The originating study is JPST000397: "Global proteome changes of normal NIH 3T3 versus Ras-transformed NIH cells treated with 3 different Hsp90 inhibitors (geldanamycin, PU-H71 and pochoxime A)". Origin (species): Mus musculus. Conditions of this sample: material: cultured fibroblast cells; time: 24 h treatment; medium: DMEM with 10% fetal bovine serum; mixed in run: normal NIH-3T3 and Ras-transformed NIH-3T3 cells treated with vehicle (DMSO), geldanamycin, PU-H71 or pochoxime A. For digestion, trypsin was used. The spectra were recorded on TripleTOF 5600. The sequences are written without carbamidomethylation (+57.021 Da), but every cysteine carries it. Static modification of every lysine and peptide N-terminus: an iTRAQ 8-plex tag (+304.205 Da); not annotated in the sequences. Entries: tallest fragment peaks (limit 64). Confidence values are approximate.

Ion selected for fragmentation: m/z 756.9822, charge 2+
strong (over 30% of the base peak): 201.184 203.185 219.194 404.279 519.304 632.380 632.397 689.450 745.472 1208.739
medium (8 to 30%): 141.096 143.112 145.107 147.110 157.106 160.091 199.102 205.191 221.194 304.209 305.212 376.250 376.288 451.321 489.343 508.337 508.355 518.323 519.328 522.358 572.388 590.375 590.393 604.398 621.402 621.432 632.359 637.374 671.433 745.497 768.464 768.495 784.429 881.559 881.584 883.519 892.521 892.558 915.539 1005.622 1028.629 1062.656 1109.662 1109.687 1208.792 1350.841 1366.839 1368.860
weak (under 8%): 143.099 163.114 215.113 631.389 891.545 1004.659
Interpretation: VDLLFLGK (confident, 99%)
PTMs: only the fixed ones
Formula: C58[13C]14H121N15[15N]2O17
Mass error: -2.5 ppm
Bonds covered: 7 of 7
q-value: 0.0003
Observed mass: 1511.950 Da
Residues whose order the peaks leave open: none
Marked peaks:
305.212 → whole tag
376.288 → a1+
404.279 → b1+
451.321 → y1+
508.337 → y2+
519.304 → b2+
604.398 → a3+
621.432 → y3+
632.397 → b3+
745.472 → b4+
768.495 → y4+
881.584 → y5+
892.558 → b5+
1005.622 → b6+
1062.656 → b7+
1109.687 → y7+